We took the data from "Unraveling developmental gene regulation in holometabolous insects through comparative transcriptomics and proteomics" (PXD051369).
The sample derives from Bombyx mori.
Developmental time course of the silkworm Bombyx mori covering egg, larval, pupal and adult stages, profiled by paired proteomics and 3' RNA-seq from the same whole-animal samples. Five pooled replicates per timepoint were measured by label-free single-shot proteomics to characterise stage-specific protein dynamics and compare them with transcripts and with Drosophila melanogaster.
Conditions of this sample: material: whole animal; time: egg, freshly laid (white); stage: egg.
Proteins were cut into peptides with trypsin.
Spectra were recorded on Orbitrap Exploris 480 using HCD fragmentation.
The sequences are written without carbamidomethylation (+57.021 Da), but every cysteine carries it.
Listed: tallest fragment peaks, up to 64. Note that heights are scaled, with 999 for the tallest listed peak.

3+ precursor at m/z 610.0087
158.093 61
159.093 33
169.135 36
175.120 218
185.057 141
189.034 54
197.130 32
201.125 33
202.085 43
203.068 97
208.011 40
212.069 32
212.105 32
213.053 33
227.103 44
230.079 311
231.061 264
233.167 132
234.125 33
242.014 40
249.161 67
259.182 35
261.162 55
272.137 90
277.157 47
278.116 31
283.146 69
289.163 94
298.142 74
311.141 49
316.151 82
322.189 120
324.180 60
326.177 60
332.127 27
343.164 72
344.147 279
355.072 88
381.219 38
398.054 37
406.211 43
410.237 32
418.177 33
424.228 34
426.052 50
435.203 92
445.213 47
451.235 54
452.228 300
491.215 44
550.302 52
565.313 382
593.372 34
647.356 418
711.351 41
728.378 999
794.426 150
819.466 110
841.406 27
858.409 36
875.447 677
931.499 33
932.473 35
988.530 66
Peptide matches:
1. PAKLDSQVLFYIYNR selected as M+1 90%
Modifications: none | Molecular formula: C86H131N21O23 | Intensity explained: 56% | Bonds covered: 7 of 14
Fragment ions: 158.093 [y1-NH3], 175.120 [y1], 185.057 [internal DS-H2O], 197.130 [b4-NH3^2], 203.068 [internal DS], 233.167 [internal LF-CO], 249.161 [internal YI-CO], 261.162 [internal LF], 272.137 [y2-NH3], 277.157 [internal YI], 278.116 [internal YN], 283.146 [internal FY-CO], 289.163 [y2], 298.142 [internal LDS-H2O], 311.141 [internal FY], 316.151 [internal LDS], 424.228 [internal LFY], 435.203 [y3-NH3], 452.228 [y3], 565.313 [y4], 711.351 [y5-NH3], 728.378 [y5], 875.447 [y6], 988.530 [y7]